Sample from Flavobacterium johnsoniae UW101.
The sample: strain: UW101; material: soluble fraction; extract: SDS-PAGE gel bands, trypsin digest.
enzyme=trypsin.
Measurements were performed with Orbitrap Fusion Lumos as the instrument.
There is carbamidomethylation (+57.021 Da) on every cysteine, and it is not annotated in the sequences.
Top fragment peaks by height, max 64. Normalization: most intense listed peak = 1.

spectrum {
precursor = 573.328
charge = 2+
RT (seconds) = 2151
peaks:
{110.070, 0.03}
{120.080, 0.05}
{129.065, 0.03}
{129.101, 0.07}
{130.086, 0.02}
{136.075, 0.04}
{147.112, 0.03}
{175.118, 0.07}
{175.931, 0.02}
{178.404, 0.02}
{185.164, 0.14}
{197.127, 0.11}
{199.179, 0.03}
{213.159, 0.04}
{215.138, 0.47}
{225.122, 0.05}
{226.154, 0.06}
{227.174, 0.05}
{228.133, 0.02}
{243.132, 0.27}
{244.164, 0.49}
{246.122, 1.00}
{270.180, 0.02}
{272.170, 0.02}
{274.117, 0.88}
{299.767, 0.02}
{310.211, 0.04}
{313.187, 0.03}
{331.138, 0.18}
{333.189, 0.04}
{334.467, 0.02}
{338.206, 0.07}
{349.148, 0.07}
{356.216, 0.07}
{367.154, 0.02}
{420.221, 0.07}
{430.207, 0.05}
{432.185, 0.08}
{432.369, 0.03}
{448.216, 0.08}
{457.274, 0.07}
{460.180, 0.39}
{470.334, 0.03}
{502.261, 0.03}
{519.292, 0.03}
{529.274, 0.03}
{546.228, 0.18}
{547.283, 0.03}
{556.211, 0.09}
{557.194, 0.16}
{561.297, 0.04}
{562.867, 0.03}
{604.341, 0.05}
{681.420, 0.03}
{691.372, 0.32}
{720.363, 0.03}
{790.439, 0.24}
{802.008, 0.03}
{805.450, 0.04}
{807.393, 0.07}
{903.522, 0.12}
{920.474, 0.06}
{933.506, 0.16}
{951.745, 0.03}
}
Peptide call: EIIVSFGGVPK
Match confidence: 99%
Protein: Peptidase family M1, membrane alanine aminopeptidase (Fjoh_2868, A5FFX2)
Position in protein: 127-137
Protein's organism: Flavobacterium johnsoniae
Order not fixed by the main ion series: E1-I2, G7-V9
Peak assignments: y2+ at 244.164, a2+ at 215.138, y7+ at 691.372, b2+ at 243.132, y8+ at 790.439, y9+ at 903.522, b3-H2O+ at 338.206, y5+ at 457.274, y1-H2O+ at 129.101, b3+ at 356.216, int(SFGG) at 349.148, y2-H2O+ at 226.154, y6+ at 604.341, immonium F at 120.080, b2-H2O+ at 225.122, y1+ at 147.112, y1-NH3+ at 130.086